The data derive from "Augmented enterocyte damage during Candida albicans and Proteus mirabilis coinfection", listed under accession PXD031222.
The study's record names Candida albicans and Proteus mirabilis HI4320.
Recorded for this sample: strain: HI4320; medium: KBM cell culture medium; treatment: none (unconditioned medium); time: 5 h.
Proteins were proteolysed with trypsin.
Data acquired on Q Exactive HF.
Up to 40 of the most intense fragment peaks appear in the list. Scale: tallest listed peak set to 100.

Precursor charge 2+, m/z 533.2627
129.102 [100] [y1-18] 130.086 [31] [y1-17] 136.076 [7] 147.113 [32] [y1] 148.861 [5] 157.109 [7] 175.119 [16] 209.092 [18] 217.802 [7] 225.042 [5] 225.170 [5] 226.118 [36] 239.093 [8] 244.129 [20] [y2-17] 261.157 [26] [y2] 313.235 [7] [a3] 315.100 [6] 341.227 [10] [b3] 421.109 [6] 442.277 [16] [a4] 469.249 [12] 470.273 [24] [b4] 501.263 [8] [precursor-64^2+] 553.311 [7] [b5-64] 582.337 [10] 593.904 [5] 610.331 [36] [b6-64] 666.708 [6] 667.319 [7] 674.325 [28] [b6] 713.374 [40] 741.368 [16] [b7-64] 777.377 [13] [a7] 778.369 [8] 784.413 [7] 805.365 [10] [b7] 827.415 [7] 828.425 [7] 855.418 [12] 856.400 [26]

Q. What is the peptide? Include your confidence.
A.
  RLAEM[Oxidation]GMNK (highly likely, 95%)

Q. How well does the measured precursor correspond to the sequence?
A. The calculated value is m/z 533.2626, and the resulting error is +0.2 ppm.

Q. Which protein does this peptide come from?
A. Asparagine--tRNA ligase (asnS, B4EVB9, Proteus mirabilis), residues 406 to 414.